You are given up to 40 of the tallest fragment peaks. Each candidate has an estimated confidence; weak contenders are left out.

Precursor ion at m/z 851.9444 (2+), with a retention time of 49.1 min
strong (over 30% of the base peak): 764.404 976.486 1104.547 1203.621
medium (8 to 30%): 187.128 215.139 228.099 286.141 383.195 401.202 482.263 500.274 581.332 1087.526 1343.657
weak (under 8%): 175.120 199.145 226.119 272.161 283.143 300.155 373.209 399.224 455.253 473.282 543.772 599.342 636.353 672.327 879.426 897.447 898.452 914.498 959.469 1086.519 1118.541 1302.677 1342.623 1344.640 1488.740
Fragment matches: y9 = 976.486 | y11 = 1203.621 | y10 = 1104.547 | y7 = 764.404 | b4 = 401.202 | int GEV = 286.141 | y10-NH3 = 1087.526 | b5-H2O = 482.263 | b2 = 215.139 | b5 = 500.274 | b6-H2O = 581.332 | b4-H2O = 383.195 | b3 = 272.161 | y12 = 1302.677 | int LGE = 300.155 | int QP = 226.119 | y10-H2O = 1086.519 | y1 = 175.120 | y5 = 636.353 | y9-NH3 = 959.469 | y14 = 1488.740 | y8 = 879.426 | y10-H2O^2 = 543.772 | y4 = 473.282 | b6 = 599.342 | a4 = 373.209 | int LGEV = 399.224 | int VV = 199.145
Peptide: TLGEVVQPDGAYANLR
Match probability: 0.99
Chemical formula: C74H119N21O25
Precursor error: +3.3 ppm
Intensity explained: 83%
Cleavages seen: 11 of 15
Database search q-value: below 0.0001
Protein's organism: Brucella abortus
Stretches of unproven order: T1-L2, G10-A11, A13-L15

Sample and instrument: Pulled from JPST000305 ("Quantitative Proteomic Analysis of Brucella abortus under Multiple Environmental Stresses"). Derived from Brucella abortus. Sample details: strain: 104-M; material: cells. The proteins were cleaved with trypsin. Spectrometer: Q Exactive.